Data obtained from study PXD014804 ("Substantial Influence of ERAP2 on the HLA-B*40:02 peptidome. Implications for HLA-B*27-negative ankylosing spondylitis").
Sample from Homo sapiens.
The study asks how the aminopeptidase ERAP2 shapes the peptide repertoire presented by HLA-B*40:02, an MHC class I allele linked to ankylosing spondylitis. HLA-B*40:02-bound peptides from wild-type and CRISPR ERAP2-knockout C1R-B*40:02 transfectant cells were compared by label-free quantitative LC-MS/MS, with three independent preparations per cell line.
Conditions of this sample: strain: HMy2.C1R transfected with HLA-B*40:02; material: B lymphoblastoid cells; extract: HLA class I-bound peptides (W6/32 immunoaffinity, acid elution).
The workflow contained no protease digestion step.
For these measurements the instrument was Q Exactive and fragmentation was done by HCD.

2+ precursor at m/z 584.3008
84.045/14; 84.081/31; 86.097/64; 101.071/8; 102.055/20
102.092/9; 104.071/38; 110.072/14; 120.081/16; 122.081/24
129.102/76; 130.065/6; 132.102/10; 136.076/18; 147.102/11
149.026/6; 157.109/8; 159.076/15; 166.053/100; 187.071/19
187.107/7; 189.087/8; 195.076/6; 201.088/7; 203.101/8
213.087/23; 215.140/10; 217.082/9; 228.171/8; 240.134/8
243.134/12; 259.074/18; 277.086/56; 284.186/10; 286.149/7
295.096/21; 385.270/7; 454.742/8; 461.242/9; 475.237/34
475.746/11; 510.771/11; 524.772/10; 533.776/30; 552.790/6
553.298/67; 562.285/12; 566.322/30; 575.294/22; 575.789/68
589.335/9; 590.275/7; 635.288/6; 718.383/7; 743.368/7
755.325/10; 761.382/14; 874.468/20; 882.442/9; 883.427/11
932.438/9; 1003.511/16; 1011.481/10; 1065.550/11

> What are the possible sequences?
REWYTGRVT [firm]

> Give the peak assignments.
882.442 y7
1011.481 y8 +E
286.149 b2 +RE
635.288 b4 +WY
475.237 b7++ +TGR
524.772 b8++ +V
102.055 y1-H2O
932.438 b7-NH3
575.294 precursor-H2O++
575.789 precursor-NH3++
84.045 immonium E-H2O
136.076 immonium Y

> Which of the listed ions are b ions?
b2, b4, b7 and b8.